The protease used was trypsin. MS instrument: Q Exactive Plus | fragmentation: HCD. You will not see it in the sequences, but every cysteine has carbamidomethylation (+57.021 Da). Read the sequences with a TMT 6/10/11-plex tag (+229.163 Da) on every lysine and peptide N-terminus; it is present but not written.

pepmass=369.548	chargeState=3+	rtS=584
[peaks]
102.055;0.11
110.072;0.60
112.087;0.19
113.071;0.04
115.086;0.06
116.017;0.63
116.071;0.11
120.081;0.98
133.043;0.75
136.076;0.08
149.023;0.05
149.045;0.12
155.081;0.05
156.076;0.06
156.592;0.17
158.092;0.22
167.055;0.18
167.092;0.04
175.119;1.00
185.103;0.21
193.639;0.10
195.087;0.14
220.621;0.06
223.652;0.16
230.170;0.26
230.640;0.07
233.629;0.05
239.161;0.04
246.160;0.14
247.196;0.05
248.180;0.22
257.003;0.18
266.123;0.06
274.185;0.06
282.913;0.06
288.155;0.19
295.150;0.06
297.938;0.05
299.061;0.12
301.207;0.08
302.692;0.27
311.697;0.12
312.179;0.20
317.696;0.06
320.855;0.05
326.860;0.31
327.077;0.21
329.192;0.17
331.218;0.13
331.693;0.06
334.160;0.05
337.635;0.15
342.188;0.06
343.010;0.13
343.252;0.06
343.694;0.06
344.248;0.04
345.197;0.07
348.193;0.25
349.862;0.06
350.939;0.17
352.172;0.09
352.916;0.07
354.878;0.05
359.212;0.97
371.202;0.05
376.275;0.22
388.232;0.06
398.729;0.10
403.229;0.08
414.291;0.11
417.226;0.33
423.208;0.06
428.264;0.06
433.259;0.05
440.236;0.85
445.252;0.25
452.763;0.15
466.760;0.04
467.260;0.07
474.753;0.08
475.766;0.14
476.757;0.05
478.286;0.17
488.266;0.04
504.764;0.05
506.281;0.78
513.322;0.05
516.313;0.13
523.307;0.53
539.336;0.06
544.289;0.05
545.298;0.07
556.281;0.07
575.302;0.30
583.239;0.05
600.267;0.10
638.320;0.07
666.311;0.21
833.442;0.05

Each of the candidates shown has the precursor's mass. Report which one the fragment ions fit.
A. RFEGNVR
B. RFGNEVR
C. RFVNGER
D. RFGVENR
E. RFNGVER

(A)
Compare the matched b and y ions: 9 for A, 7 for B, 3 for C, 3 for D and 4 for E.

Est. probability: 95%
Fragment annotation:
mz,ion
175.119,y1
274.185,y2
388.232,y3
445.252,y4
193.639,b1^2
331.693,b3^2
833.442,b5
417.226,b5^2
466.760,b6^2
158.092,y1-NH3
371.202,y3-NH3
556.281,y5-H2O
516.313,b2-NH3
102.055,imm E
112.087,imm R-NH3
120.081,imm F
230.170,cleaved tag